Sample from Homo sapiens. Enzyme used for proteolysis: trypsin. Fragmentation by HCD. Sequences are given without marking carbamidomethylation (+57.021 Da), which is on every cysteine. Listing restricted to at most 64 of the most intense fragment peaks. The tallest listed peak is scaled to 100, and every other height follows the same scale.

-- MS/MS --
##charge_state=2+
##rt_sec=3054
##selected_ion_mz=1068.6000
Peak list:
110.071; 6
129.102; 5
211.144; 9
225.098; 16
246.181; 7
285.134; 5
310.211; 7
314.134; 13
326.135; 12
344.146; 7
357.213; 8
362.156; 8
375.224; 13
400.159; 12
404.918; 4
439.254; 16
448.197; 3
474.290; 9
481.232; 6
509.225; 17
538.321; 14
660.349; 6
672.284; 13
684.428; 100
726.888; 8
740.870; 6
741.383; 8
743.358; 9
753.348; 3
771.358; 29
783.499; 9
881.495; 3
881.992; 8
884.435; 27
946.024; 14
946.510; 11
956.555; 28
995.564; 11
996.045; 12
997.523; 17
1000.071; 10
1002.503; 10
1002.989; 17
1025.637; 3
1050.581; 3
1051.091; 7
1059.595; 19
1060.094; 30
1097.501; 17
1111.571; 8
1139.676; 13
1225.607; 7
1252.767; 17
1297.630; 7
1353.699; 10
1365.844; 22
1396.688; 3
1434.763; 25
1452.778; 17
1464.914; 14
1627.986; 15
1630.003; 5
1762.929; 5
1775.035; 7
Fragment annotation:
* 684.428 = y6
* 1060.094 = precursor-17^2
* 771.358 = b6
* 956.555 = y16^2
* 884.435 = b7
* 1434.763 = b12-18
* 1365.844 = y12
* 1059.595 = precursor-18^2
* 997.523 = b8
* 1252.767 = y11
* 1452.778 = b12
* 509.225 = b4
* 439.254 = internal PLVE
* 225.098 = b2
* 1627.986 = y14
* 538.321 = internal PLVEV
* 946.024 = b16^2
* 1464.914 = y13
* 672.284 = b5
* 375.224 = y3
* 1139.676 = y10
* 995.564 = b17^2
* 1353.699 = b11
* 1000.071 = y17^2
* 211.144 = internal PL
* 743.358 = a6
* 783.499 = y7
* 474.290 = y4
* 1111.571 = b9
* 357.213 = y3-18
* 726.888 = b12^2
* 362.156 = b3
* 1775.035 = y15
* 246.181 = y2
* 1225.607 = b10
* 310.211 = internal VPL
* 344.146 = b3-18
* 110.071 = Imm-H
* 481.232 = a4
* 129.102 = y1-18
* 285.134 = internal HF
* 753.348 = b6-18
* 881.495 = b15^2
* 1025.637 = y9
* 448.197 = internal HFY
Rank 1: HSHFYVIINNKVPLVEVK, 99%
Mods: none
Chemical formula: C101H158N26O25
Theoretical neutral mass: 2135.1891 Da
Precursor mass error: -1.7 ppm
Explained intensity: 79%
Backbone bonds with an ion: 16 of 17
Species: Homo sapiens
Stretches of unproven order: P13-L14